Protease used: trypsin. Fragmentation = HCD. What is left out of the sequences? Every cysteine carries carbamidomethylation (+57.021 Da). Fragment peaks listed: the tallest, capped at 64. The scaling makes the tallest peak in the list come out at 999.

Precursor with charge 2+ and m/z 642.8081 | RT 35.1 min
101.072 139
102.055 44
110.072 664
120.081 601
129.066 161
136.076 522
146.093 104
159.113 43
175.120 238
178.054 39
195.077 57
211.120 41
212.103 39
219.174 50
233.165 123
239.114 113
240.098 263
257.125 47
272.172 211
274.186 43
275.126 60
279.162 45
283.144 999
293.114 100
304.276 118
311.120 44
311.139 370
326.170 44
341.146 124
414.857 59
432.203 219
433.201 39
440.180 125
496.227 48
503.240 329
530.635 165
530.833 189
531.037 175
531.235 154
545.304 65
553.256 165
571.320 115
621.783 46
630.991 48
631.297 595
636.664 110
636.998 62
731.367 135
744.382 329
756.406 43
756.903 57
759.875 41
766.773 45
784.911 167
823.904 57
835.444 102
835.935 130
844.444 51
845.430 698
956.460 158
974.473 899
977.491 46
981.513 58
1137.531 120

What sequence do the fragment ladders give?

The precursor appears at m/z 642.8081 with charge 2+; its neutral mass is 1283.602 Da.

From the C-terminus, the y series, with water plus one proton (19.018) as its origin:
y1 175.120: +156.102 = R
y2 272.172: +97.052 = P
y3 432.203: +160.031 = C(+57.02)
y4 503.240: +71.037 = A
y5 631.297: +128.057 = Q
y6 744.382: +113.085 = L/I
y7 845.430: +101.048 = T
y8 974.473: +129.043 = E
y9 1137.531: +163.058 = Y
Intact peptide (MH+) less the final y ion: 147.08 = F

b series (read from the N-terminus; start 1.007, a proton):
b2 311.139: +310.132 = a gap (could be F + Y, in either order)
b3 440.180: +129.041 = E

Matched peptide: FYETLQACPR. Calculated mass: 1283.597 Da. The steps do not tell L from I, so the letters chosen there are not shown by the ladders.

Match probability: 99%
Ion assignments: 175.120 -> y1 +R, 272.172 -> y2 +P, 432.203 -> y3 +C, 503.240 -> y4 +A, 631.297 -> y5 +Q, 744.382 -> y6 +L, 845.430 -> y7 +T, 974.473 -> y8 +E, 1137.531 -> y9 +Y, 311.139 -> b2 +FY, 440.180 -> b3 +E, 956.460 -> y8-H2O, 283.144 -> a2, 293.114 -> int(YE), 101.072 -> immonium Q, 102.055 -> immonium E, 120.081 -> immonium F, 136.076 -> immonium Y